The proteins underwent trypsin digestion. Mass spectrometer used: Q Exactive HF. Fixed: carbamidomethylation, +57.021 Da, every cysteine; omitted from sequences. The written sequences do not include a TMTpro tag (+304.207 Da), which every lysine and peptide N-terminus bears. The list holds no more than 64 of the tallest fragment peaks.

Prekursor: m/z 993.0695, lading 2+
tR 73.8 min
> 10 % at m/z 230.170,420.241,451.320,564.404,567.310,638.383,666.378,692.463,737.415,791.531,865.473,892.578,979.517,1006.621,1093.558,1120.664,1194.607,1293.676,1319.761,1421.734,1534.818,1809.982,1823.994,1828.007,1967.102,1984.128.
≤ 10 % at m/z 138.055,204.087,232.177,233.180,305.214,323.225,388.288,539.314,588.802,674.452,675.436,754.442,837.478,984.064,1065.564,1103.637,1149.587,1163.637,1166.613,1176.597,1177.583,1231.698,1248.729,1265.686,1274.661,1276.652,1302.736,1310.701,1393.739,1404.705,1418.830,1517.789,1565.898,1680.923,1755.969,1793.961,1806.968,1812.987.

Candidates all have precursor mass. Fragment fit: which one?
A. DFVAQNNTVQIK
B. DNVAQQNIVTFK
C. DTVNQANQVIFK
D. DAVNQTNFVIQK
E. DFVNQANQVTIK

Choose A, DFVAQNNTVQIK. Matching the b and y ions to the spectrum gives 22 for A, 4 for B, 5 for C, 8 for D and 14 for E.

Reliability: confident, 99%
Assignments: 305.214 intact tag, 420.241 b1, 451.320 y1, 539.314 a2, 564.404 y2, 567.310 b2, 638.383 a3, 666.378 b3, 674.452 y3-H2O, 675.436 y3-NH3, 692.463 y3, 737.415 b4, 791.531 y4, 837.478 a5, 865.473 b5, 892.578 y5, 979.517 b6, 984.064 precursor-H2O^2, 1006.621 y6, 1065.564 a7, 1093.558 b7, 1103.637 y7-NH3, 1120.664 y7, 1166.613 a8, 1176.597 b8-H2O, 1177.583 b8-NH3, 1194.607 b8, 1231.698 y8-NH3, 1248.729 y8, 1265.686 a9, 1276.652 b9-NH3, 1293.676 b9, 1302.736 y9-NH3, 1319.761 y9, 1393.739 a10, 1404.705 b10-NH3, 1418.830 y10, 1421.734 b10, 1517.789 b11-NH3, 1534.818 b11, 1565.898 y11